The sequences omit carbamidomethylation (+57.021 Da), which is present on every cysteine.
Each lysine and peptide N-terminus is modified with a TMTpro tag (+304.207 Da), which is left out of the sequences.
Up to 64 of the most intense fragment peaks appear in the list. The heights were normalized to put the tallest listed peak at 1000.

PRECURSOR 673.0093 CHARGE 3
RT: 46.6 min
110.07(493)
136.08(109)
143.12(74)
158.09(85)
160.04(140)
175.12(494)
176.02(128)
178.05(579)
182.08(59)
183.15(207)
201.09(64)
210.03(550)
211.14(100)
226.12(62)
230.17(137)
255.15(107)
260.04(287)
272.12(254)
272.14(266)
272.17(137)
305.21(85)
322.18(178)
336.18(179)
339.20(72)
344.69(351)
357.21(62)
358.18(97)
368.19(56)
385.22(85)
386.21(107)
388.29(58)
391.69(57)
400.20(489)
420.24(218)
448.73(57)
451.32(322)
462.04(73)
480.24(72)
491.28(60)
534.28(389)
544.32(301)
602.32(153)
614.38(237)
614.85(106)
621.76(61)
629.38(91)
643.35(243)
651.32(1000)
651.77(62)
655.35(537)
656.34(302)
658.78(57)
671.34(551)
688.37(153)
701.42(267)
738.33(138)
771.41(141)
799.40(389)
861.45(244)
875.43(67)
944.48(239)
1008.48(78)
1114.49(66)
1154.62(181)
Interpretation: DNHQPIM[Oxidation]CSYK
Posterior probability: 99%
Modifications: oxidation on M7; Chemical formula: C74[13C]14H139N19[15N]4O26S2; Bond coverage: 10 of 10; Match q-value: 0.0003; Protein's organism: Mus musculus; Order not shown by the fragments: none
Fragment ions:
671.34	b3
110.07	imm(H)
400.20	b4^2
799.40	b4
534.28	b2
451.32	y1
701.42	y3
861.45	y4
643.35	a3
944.48	y5-CH4SO
614.38	y2
420.24	b1
1154.62	y7-CH4SO
336.18	b3^2
771.41	a4
136.08	imm(Y)
358.18	internal PIM[Oxidation]
305.21	cleaved tag
1008.48	y5
339.20	internal QPI
391.69	b4-NH3^2
448.73	b5^2

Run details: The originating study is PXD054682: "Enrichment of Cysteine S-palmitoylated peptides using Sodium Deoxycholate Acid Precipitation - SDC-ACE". The study's record names Acyrthosiphon pisum and Mus musculus. Carbonate membrane enrichment, NEM blocking of free cysteines, Lys-C/trypsin digestion, TMTpro labelling, SDC acid precipitation, DTT de-palmitoylation and iodoacetamide alkylation, high-pH RP fractionation into 20 fractions; nanoLC C18, Orbitrap Exploris 480, HCD. Conditions of this sample: material: tissue membrane protein fraction (pooled TMT mix of six tissues); tmt channels: kidney, heart, brain, liver, brown adipose tissue, white adipose tissue (2 replicates each), tissue mixture; extract: SDC-ACE enriched de-palmitoylated peptides; method: TMTpro labelling, high pH RP fractionation, Orbitrap Exploris 480, HCD; fraction: high pH fraction 05. Digestion was done with trypsin. The fragments were produced by HCD.